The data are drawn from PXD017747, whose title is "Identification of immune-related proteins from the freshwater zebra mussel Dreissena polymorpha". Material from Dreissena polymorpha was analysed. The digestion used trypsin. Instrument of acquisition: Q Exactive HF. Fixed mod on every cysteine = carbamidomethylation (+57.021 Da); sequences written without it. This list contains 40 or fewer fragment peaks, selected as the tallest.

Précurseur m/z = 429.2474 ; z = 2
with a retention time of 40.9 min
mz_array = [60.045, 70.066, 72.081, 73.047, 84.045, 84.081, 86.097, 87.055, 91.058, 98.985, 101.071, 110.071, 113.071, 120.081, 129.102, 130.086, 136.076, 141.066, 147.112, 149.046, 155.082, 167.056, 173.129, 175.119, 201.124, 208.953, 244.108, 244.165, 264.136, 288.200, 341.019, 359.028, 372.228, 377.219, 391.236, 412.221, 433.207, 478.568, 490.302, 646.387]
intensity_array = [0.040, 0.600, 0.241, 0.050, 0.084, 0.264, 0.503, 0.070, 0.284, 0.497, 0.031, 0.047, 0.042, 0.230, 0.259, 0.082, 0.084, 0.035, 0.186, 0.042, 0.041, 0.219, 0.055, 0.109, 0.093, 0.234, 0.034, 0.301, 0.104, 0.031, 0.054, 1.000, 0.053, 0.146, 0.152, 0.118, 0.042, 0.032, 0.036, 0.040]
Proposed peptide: NPGVVFPK
Confidence: 0.99
Alternatives: -
Elemental formula: C41H64N10O10 | Matched intensity: 38% | Bonds covered: 6 of 7 | Organism: Dreissena polymorpha
Ions assigned: 147.11 = y1, 244.17 = y2, 391.24 = y3, 490.30 = y4, 646.39 = y6, 372.23 = y7^2, 129.10 = y1-18, 130.09 = y1-17, 87.06 = a1, 70.07 = P immonium, 72.08 = V immonium, 84.08 = K-17 immonium, 120.08 = F immonium